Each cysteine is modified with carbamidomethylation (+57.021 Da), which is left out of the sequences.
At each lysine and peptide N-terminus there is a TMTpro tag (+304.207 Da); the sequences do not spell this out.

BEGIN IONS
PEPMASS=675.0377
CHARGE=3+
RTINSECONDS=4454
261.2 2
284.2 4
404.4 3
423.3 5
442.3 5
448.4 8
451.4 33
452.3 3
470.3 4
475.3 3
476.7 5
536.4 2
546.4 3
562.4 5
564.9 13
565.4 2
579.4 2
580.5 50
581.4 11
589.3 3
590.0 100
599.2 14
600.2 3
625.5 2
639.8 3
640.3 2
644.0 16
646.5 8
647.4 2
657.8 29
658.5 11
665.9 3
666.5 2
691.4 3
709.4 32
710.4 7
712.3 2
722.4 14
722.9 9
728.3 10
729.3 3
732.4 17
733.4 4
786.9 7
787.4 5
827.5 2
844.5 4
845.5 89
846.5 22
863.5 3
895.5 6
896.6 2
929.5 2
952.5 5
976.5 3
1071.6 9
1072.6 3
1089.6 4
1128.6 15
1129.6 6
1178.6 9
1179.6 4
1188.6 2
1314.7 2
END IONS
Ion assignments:
451.4 → y1 +K
580.5 → y2 +E
709.4 → y3 +E
895.5 → y4 +W
448.4 → y4++
952.5 → y5 +G
476.7 → y5++
1178.6 → y7 +PE
590.0 → y7++
646.5 → y8++ +L
404.4 → b1 +V
475.3 → b2 +A
546.4 → b3 +A
732.4 → b5 +GE
845.5 → b6 +L
423.3 → b6++
1071.6 → b8 +PE
536.4 → b8++
1128.6 → b9 +G
564.9 → b9++
1314.7 → b10 +W
657.8 → b10++
722.4 → b11++ +E
786.9 → b12++ +E
562.4 → y2-H2O
691.4 → y3-H2O
452.3 → y1 isotope
581.4 → y2 isotope
710.4 → y3 isotope
733.4 → b5 isotope
846.5 → b6 isotope
896.6 → y4 isotope
1072.6 → b8 isotope
1129.6 → b9 isotope
1179.6 → y7 isotope
Proposed peptide: VAAGELPEGWEEK
How sure: firm, 99%
Modifications: only the fixed ones | Formula: C79[13C]14H145N17[15N]4O28 | Mass error: -0.3 ppm | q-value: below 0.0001 | Protein match: Transketolase (KY5_1859, A0A291Q5W8) | Order not fixed by the main ion series: G4-E5, P7-E8

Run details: Sampled organism(s): Streptomyces formicae. Experimental condition: material: whole-cell biomass; medium: SFM agar; time: 5 days growth. The protease here was trypsin. For these measurements the instrument was Orbitrap Eclipse and fragmentation was done by CID. Low-resolution MS/MS; allow 0.5 m/z on fragment masses.